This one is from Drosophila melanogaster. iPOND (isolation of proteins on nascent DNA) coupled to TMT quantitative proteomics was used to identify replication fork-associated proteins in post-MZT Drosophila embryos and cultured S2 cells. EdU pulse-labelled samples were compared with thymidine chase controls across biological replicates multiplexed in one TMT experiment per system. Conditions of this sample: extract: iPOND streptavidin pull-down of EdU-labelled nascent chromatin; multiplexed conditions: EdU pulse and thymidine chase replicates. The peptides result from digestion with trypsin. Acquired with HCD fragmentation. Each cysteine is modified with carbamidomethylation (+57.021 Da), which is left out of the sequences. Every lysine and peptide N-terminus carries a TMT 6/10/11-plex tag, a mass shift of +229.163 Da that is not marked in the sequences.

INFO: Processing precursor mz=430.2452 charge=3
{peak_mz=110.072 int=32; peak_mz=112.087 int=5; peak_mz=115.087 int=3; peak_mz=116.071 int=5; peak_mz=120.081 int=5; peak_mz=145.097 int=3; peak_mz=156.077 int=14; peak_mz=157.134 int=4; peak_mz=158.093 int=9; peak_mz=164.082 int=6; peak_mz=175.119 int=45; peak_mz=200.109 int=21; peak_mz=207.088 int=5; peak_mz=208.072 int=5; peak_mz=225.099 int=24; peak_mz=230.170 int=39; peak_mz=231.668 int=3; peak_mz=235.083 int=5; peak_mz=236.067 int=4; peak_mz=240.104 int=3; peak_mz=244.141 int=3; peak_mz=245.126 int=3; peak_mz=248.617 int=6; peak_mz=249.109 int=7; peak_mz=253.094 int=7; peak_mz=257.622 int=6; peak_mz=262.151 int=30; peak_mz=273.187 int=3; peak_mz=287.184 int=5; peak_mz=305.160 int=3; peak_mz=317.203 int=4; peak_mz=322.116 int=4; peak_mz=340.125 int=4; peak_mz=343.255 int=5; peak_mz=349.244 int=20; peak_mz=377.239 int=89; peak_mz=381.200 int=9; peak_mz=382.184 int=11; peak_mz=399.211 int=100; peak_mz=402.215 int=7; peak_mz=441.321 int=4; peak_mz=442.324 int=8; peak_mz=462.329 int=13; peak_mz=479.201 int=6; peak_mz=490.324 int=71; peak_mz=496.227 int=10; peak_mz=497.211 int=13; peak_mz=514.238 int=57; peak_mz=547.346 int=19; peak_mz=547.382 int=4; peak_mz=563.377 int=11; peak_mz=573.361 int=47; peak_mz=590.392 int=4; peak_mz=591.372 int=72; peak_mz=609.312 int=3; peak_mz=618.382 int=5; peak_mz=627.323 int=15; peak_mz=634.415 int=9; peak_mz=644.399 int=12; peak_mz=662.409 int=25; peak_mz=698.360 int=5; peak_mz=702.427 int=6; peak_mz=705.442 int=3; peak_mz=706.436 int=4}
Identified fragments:
110.07: immonium H
112.09: immonium R-17
120.08: immonium F
158.09: y1-17
175.12: y1
200.11: y3^2
207.09: int. HS-18
225.10: int. HS
230.17: whole tag
244.14: y2-18
245.13: y2-17
248.62: y4-18^2
249.11: y4-17^2
253.09: int. N[+0.9840]H
257.62: y4^2
262.15: y2
305.16: y5-18^2
322.12: int. N[+0.9840]HS-18
340.13: int. N[+0.9840]HS
349.24: a1
377.24: b1
381.20: y3-18
382.18: y3-17
399.21: y3
462.33: a2
490.32: b2
496.23: y4-18
497.21: y4-17
514.24: y4
563.38: a3
573.36: b3-18
591.37: b3
609.31: y5-18
627.32: y5
634.42: a4
644.40: b4-18
662.41: b4
698.36: y6
Proposed sequence: FLTALN[+0.9840]HSR, very strong, 99%
Modified residues: deamidation on N6; Mass error: -0.0 ppm; Intensity explained: 86%; Source protein: 2-oxoglutarate dehydrogenase, mitochondrial (Ogdh1, A8JNU6); Taxon: Drosophila melanogaster; Precursor neutral mass: 1287.714 Da